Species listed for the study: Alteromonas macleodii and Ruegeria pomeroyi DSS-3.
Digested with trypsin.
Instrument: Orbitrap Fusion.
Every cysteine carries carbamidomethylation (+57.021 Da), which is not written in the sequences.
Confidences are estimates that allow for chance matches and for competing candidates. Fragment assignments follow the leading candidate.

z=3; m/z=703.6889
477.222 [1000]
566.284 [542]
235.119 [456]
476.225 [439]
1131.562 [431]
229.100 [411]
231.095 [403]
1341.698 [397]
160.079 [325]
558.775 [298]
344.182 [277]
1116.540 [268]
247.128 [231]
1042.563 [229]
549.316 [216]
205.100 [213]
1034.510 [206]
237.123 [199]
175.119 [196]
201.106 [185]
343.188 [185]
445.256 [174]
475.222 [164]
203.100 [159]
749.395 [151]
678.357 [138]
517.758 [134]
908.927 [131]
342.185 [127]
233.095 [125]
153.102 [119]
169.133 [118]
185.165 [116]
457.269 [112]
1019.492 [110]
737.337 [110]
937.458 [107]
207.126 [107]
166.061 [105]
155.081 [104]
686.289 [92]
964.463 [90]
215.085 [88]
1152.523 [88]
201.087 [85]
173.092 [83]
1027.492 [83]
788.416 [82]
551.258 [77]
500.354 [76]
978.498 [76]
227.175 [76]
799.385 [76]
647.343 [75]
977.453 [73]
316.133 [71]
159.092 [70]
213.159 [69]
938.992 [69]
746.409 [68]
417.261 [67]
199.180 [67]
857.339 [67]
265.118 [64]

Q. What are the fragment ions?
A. [(175.119, "y1"), (549.316, "y5"), (678.357, "y6"), (749.395, "y7"), (937.458, "y9"), (1034.510, "y10"), (517.758, "y10++"), (1131.562, "y11"), (566.284, "y11++"), (1341.698, "y13"), (788.416, "y15++"), (938.992, "y18++"), (233.095, "b2"), (215.085, "b2-H2O"), (316.133, "b3-H2O"), (205.100, "a2"), (445.256, "int(IPHP)")]

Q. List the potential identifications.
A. MTTSIPHPLPPGMAEGFVAR (prob. 0.99)